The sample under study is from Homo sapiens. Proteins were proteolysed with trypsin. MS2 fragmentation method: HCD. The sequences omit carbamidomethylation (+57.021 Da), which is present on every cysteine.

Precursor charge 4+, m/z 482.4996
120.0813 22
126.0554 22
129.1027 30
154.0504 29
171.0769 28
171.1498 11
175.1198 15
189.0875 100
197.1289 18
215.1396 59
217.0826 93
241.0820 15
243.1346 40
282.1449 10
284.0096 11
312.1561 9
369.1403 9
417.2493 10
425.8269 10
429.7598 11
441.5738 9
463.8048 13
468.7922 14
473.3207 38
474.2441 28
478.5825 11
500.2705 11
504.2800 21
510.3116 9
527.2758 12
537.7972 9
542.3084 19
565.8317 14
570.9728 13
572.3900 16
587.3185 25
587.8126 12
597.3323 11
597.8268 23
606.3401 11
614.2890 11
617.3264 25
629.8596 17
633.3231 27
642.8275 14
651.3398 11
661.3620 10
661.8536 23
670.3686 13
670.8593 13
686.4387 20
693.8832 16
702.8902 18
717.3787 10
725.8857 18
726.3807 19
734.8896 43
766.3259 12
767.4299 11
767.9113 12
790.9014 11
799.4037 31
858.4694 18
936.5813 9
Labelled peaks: 473.3207 is y4, 572.3900 is y5, 686.4387 is y6, 936.5813 is y8, 468.7922 is y8^2+, 542.3084 is y9^2+, 606.3401 is y10^2+, 670.3686 is y11^2+, 734.8896 is y12^2+, 570.9728 is y14^3+, 217.0826 is b2, 129.1027 is y1-18, 510.3116 is y9-64^2+, 597.8268 is y10-17^2+, 661.8536 is y11-17^2+, 702.8902 is y12-64^2+, 725.8857 is y12-18^2+, 726.3807 is y12-17^2+, 790.9014 is y13-17^2+, 312.1561 is b3-18, 189.0875 is a2, 215.1396 is internal EL-28, 243.1346 is internal EL
Rank 1: SELEEQQM(+15.99)HLNVGLRK, probability 99%
Monoisotopic mass: 1925.9629 Da | Error: +3.3 ppm | Matched intensity: 51% | Bonds covered: 9 of 15 | Taxon: Homo sapiens | Neutral mass: 1925.969 Da | Stretches of unproven order: S1-E2, L3-E4, H9-L10, G13-K16